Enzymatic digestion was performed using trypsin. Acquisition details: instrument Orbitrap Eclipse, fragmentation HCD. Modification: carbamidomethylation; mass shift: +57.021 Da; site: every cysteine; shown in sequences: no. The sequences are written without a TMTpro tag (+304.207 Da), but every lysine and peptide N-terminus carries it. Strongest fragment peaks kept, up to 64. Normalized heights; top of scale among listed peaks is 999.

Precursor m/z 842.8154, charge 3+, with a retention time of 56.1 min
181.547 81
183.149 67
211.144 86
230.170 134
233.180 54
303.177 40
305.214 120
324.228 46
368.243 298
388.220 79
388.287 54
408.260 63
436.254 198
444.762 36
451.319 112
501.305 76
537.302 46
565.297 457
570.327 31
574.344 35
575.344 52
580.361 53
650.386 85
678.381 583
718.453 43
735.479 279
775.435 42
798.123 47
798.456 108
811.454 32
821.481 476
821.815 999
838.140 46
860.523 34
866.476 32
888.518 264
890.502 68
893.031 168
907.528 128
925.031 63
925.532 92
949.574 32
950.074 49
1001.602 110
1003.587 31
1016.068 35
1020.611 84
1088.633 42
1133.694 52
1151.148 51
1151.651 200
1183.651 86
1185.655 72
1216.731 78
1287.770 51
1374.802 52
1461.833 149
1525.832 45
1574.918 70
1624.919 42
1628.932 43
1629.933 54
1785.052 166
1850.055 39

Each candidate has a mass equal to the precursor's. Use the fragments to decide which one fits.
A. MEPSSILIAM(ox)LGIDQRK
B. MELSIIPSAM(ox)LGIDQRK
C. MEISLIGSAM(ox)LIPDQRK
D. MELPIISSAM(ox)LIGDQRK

Candidate D. Totals of matched b and y ions: 7 for A, 10 for B, 7 for C and 15 for D.

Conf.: confident, 99%
Peak assignments:
int. LP-CO	183.149
int. LP	211.144
cleaved tag	305.214
int. LPI	324.228
y(3)^2	368.243
a(1)	408.260
b(1)	436.254
y(1)	451.319
a(2)	537.302
b(2)	565.297
a(3)	650.386
b(3)	678.381
y(3)-NH3	718.453
y(3)	735.479
b(4)	775.435
y(12)-NH3^2	811.454
precursor-CH4SO^3	821.481
precursor-CH4SO^3 isotope	821.815
a(5)	860.523
b(5)	888.518
y(5)-NH3	890.502
y(14)-CH4SO^2	893.031
y(5)	907.528
y(14)^2	925.031
y(14)^2 isotope	925.532
b(6)	1001.602
y(6)-NH3	1003.587
y(6)	1020.611
b(7)	1088.633
y(7)	1133.694
y(8)-CH4SO	1216.731
y(9)-CH4SO	1287.770
y(10)-CH4SO	1374.802
y(11)-CH4SO	1461.833
y(11)	1525.832
y(12)-CH4SO	1574.918
y(14)-CH4SO	1785.052